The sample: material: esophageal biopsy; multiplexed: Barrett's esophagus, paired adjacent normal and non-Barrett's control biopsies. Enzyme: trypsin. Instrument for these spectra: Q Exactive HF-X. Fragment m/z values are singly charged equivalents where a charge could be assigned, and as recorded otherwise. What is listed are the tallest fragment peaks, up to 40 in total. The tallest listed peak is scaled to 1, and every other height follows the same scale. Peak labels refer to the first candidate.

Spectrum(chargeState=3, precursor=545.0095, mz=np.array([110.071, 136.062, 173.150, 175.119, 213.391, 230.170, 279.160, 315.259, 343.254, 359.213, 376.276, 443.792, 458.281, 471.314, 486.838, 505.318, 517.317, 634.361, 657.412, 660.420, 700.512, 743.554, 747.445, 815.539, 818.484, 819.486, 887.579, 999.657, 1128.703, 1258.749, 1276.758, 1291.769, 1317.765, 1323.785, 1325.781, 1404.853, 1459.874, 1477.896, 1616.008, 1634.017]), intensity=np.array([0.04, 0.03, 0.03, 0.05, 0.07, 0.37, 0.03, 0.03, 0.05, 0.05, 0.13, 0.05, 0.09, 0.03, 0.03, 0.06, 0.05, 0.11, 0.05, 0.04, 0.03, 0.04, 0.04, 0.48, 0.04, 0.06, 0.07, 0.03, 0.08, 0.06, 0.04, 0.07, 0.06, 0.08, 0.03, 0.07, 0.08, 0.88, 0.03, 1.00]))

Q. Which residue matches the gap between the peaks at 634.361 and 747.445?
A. Spacing 113.084 -> leucine or isoleucine (L/I), residue mass 113.084.

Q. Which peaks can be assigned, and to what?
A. y1 +K[+229.1629] 376.276 | y2 +E 505.318 | y3 +E 634.361 | y4 +I 747.445 | y5 +A 818.484 | b1 +[+229.1629]-L 343.254 | b2 +K[+229.1629] 700.512 | b3 +D 815.539 | b4^2+ +A 443.792 | b5 +I 999.657 | b6 +E 1128.703 | a1 315.259 | int(K[+229.1629]DAI) 657.412 | cleaved tag 230.170

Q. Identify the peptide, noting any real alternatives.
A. [+229.1629]-LK[+229.1629]DAIEEK[+229.1629]
Est. probability: 99%

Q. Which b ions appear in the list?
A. b1, b2, b3, b4, b5 and b6.

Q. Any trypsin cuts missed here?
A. The number of missed sites is 1: after K2.

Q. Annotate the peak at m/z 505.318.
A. At m/z 505.318 the ion is y2, which denotes the last 2 residues (EK), charge 1+.

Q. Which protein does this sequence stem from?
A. Unconventional myosin-Ib (MYO1B, O43795), residues 979 to 986.